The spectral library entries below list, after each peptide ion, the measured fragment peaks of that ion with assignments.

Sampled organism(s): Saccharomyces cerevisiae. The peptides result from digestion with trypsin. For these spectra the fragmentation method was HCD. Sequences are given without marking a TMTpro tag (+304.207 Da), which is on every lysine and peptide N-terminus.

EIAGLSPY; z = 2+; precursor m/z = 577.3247
[136.076,3%] (immonium Y)
[157.097,7%] (internal-SP-CO)
[178.396,3%]
[182.081,4%] (y1)
[185.092,6%] (internal-SP)
[201.123,1%] (internal-LS)
[230.170,2%]
[233.128,2%]
[233.180,1%]
[240.134,2%] (internal-GLS-H2O)
[258.145,1%] (internal-GLS)
[279.134,100%] (y2)
[305.214,3%] (intact tag)
[309.693,1%]
[366.166,8%] (y3)
[406.262,4%] (a1)
[434.257,24%] (b1)
[447.289,1%]
[463.785,2%]
[519.346,4%] (a2)
[520.816,2%]
[529.331,1%] (b2-H2O)
[547.341,18%] (b2)
[590.383,2%] (a3)
[618.378,20%] (b3)
[675.399,59%] (b4)
[717.429,1%]
[760.488,15%] (a5)
[788.483,29%] (b5)
[831.523,1%]
[845.504,1%]
[847.520,7%] (a6)
[857.504,11%] (b6-H2O)
[875.514,17%] (b6)
[992.570,2%]
[996.581,2%]
Confidence: very high, 99%

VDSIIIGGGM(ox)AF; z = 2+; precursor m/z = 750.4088
[110.071,6%]
[120.081,12%] (immonium F)
[124.039,5%]
[136.075,7%]
[166.086,7%] (y1)
[171.113,6%]
[172.072,9%] (internal-GGG)
[178.397,49%]
[183.149,26%]
[185.092,15%]
[191.085,5%]
[205.064,14%]
[211.144,21%]
[219.079,8%]
[227.113,12%]
[228.134,7%] (internal-IGG)
[230.170,8%]
[233.180,6%]
[237.123,10%] (y2)
[262.085,10%] (internal-GGM(ox))
[271.140,6%]
[272.171,5%]
[276.101,6%] (internal-GM(ox)A)
[284.160,16%]
[298.151,7%]
[305.214,12%] (intact tag)
[319.107,17%] (internal-GGGM(ox))
[326.146,16%]
[329.218,17%]
[376.252,10%]
[376.287,5%] (a1)
[388.289,5%]
[390.144,12%]
[395.243,11%]
[404.283,12%] (b1)
[416.758,9%]
[423.754,5%]
[451.320,22%]
[491.224,5%] (y6-CH4SO)
[502.312,5%]
[519.310,19%] (b2)
[522.358,11%]
[530.310,15%]
[588.331,10%] (b3-H2O)
[606.342,43%] (b3)
[685.421,5%]
[690.411,43%]
[691.432,16%] (a4)
[701.415,14%] (b4-H2O)
[719.426,100%] (b4)
[786.466,5%]
[789.481,12%]
[807.405,5%]
[832.510,69%] (b5)
[833.513,88%]
[846.501,8%]
[945.592,15%] (b6)
[946.596,16%] (b6 isotope)
[960.544,41%]
[1002.615,5%] (b7)
[1003.618,7%]
[1059.612,25%]
[1117.661,6%]
[1172.698,7%]
Confidence: very high, 99%

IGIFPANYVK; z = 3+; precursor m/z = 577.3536
[120.081,22%] (immonium F)
[136.076,22%] (immonium Y)
[141.102,7%] (internal-PA-CO)
[169.097,11%] (internal-PA)
[178.393,3%]
[178.400,2%]
[230.170,4%]
[233.092,1%]
[233.180,3%]
[235.144,3%]
[238.118,4%]
[245.128,2%] (internal-FP)
[250.118,8%] (internal-NY-CO)
[255.145,3%]
[278.113,3%] (internal-NY)
[283.140,26%] (internal-PAN)
[305.214,5%] (intact tag)
[316.165,1%] (internal-FPA)
[368.240,3%]
[388.288,2%]
[390.304,4%] (a1)
[401.182,5%]
[416.767,3%]
[418.208,4%]
[418.299,13%] (b1)
[430.208,2%] (internal-FPAN)
[434.257,2%]
[446.203,5%] (internal-PANY)
[450.318,2%]
[451.320,74%] (y1)
[465.336,6%]
[475.320,29%] (b2)
[489.783,2%] (y6-NH3^2+)
[498.296,2%] (y6^2+)
[500.250,9%]
[547.342,4%]
[549.386,2%]
[550.389,50%] (y2)
[560.410,13%] (a3)
[564.405,2%]
[588.404,67%] (b3)
[590.838,4%]
[707.478,13%] (a4)
[710.405,5%]
[713.452,14%] (y3)
[723.436,2%]
[734.470,3%]
[735.472,100%] (b4)
[787.960,1%]
[788.460,2%]
[810.468,3%] (y4-NH3)
[827.494,11%] (y4)
[838.463,1%]
[839.447,6%]
[875.568,2%] (a6)
[881.505,3%] (y5-NH3)
[898.532,5%] (y5)
[903.562,8%] (b6)
[909.500,2%]
[978.558,3%] (y6-NH3)
[989.609,2%] (a7)
[995.583,3%] (y6)
[1017.604,13%] (b7)
[1053.542,5%]
Confidence: very high, 99%

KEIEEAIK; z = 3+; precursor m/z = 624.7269
[110.071,8%]
[178.394,20%]
[230.170,27%]
[233.180,14%]
[290.184,6%]
[305.214,14%] (intact tag)
[368.227,10%]
[369.262,9%] (b1^2+)
[388.288,7%]
[419.786,8%]
[433.784,25%] (b2^2+)
[451.320,70%] (y1)
[476.330,6%]
[490.327,15%] (b3^2+)
[554.848,17%] (b4^2+)
[564.405,21%] (y2)
[598.388,16%]
[619.368,30%] (b5^2+)
[635.442,24%] (y3)
[651.273,9%]
[654.888,42%] (b6^2+)
[711.431,18%] (b7^2+)
[764.485,14%] (y4)
[784.482,9%]
[818.510,7%]
[820.502,8%]
[847.508,7%]
[850.518,9%]
[855.524,36%]
[856.021,100%]
[858.523,39%]
[859.025,72%]
[893.526,17%] (y5)
[948.552,7%]
[1006.612,14%] (y6)
[1087.601,7%]
[1088.604,8%]
[1092.615,8%]
[1093.618,9%]
[1108.690,7%] (b4)
[1135.653,14%] (y7)
[1147.634,12%]
[1153.647,6%]
[1237.731,17%] (b5)
[1260.720,7%]
[1261.712,8%]
[1266.734,8%]
[1308.769,21%] (b6)
[1421.853,10%] (b7)
[1478.857,7%]
[1479.851,7%]
[1487.884,7%]
[1531.887,8%]
[1532.872,9%]
[1533.873,10%]
[1547.903,21%]
[1549.896,51%]
[1551.888,39%]
[1553.893,19%]
[1555.912,8%]
[1557.912,13%]
[1559.916,20%]
[1561.928,39%]
[1563.924,22%]
Confidence: very high, 99%

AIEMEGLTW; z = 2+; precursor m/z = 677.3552
[113.240,9%]
[114.291,13%]
[116.978,10%]
[123.117,11%]
[123.334,11%]
[162.029,16%]
[164.161,15%]
[174.757,12%]
[176.679,14%]
[178.393,100%]
[178.400,86%]
[181.097,18%]
[182.032,14%]
[188.070,33%]
[191.409,13%]
[205.097,23%] (y1)
[233.617,17%]
[249.986,13%]
[256.729,17%]
[258.006,15%]
[263.995,15%]
[280.233,15%]
[284.959,15%]
[305.214,22%] (intact tag)
[306.145,24%] (y2)
[376.252,19%] (b1)
[390.269,14%]
[409.846,16%]
[453.773,17%]
[489.334,24%] (b2)
[567.671,16%]
[618.377,57%] (b3)
[647.414,19%]
[749.417,53%] (b4)
[751.505,18%]
[878.461,29%] (b5)
[935.481,61%] (b6)
[1024.121,19%]
[1362.146,21%]
Confidence: very high, 99%

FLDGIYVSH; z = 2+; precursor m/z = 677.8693
[110.071,25%] (immonium H)
[135.650,2%]
[136.072,4%]
[136.076,46%] (immonium Y)
[136.136,2%]
[138.191,2%]
[139.818,2%]
[153.354,2%]
[156.072,3%]
[156.077,92%] (y1)
[156.082,3%]
[156.211,2%]
[156.217,2%]
[163.651,2%]
[178.394,27%]
[178.400,9%]
[181.582,2%]
[197.103,5%]
[208.072,4%]
[225.090,3%]
[225.098,36%] (y2-H2O)
[230.170,2%]
[230.653,2%]
[233.180,2%]
[235.143,5%]
[243.109,72%] (y2)
[305.214,5%] (intact tag)
[320.216,3%]
[340.702,6%]
[342.177,11%] (y3)
[369.214,2%]
[424.288,8%] (a1)
[452.283,21%] (b1)
[487.229,3%] (y4-H2O)
[502.329,2%]
[505.241,6%] (y4)
[520.276,3%]
[549.311,5%]
[565.367,10%] (b2)
[588.312,3%]
[611.362,8%]
[637.725,2%]
[675.343,3%] (y6)
[680.393,29%] (b3)
[709.418,3%] (a4)
[736.429,3%]
[737.081,3%]
[737.415,82%] (b4)
[822.504,41%] (a5)
[826.425,3%]
[850.498,100%] (b5)
[985.566,16%] (a6)
[995.555,3%] (b6-H2O)
[1013.561,64%] (b6)
[1059.238,3%]
[1084.632,4%] (a7)
[1112.629,15%] (b7)
[1193.581,9%]
[1194.583,10%]
[1196.592,4%]
[1197.592,6%]
[1198.603,7%]
[1199.583,4%]
Confidence: very high, 99%